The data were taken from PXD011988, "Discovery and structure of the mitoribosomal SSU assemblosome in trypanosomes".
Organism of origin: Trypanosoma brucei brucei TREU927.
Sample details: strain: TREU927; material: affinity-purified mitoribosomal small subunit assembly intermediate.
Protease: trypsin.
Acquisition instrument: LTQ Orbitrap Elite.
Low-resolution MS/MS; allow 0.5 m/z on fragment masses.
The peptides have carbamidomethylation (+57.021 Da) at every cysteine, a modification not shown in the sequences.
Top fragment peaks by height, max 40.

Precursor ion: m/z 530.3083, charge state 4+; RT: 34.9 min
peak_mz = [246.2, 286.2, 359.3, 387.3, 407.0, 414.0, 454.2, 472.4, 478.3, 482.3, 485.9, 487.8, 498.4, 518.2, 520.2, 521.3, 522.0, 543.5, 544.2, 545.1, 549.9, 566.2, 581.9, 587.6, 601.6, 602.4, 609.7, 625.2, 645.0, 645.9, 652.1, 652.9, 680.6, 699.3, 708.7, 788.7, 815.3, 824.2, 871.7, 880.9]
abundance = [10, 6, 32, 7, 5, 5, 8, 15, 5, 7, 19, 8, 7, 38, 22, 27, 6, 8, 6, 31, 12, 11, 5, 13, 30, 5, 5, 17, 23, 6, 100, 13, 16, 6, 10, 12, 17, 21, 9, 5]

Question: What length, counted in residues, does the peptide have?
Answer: 19 amino acid residues.

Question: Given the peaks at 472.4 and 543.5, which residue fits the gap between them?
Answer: The gap is 71.1, which matches alanine (A), residue mass 71.0.

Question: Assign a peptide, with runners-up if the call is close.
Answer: RLVEPQLRPQAATDALLAR [0.99]

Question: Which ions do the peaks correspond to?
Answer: y2 (246.2), y3 (359.3), y4 (472.4), y5 (543.5), b4 (498.4), b9++ (545.1), b10++ (609.7), b11++ (645.0), b12++ (680.6), b14++ (788.7), b15++ (824.2), b15+++ (549.9), b16++ (880.9), b16+++ (587.6), b17+++ (625.2), b16-H2O++ (871.7)